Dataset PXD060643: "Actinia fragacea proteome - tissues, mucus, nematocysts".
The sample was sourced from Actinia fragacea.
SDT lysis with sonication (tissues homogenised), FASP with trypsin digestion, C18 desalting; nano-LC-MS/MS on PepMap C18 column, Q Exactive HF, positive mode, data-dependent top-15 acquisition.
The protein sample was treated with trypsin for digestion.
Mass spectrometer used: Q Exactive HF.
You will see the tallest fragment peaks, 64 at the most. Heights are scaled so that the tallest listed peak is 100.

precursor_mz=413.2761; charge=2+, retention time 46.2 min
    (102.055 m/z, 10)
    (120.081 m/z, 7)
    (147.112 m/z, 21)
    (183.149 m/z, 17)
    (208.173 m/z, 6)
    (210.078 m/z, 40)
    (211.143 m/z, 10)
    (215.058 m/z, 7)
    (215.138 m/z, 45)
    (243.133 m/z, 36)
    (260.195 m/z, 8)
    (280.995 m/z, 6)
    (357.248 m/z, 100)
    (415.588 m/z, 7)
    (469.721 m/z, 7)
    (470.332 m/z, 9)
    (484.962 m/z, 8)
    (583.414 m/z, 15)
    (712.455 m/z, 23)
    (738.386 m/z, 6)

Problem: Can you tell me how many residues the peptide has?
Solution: It has 7 residues.

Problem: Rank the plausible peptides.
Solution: {"IEIIPLK": 0.98}

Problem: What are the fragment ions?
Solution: E immonium = 102.055 | y(1) = 147.112 | int. IP-CO = 183.149 | int. IP = 211.143 | a(2) = 215.138 | b(2) = 243.133 | y(2) = 260.195 | y(3) = 357.248 | y(4) = 470.332 | y(5) = 583.414 | y(6) = 712.455

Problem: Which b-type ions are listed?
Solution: b2.

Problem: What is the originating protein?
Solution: Heat shock protein HSP 90-alpha-like (LOC116301725, A0A6P8IJR4, Actinia tenebrosa), residues 77 to 83 (other genes whose proteins hold it: 1).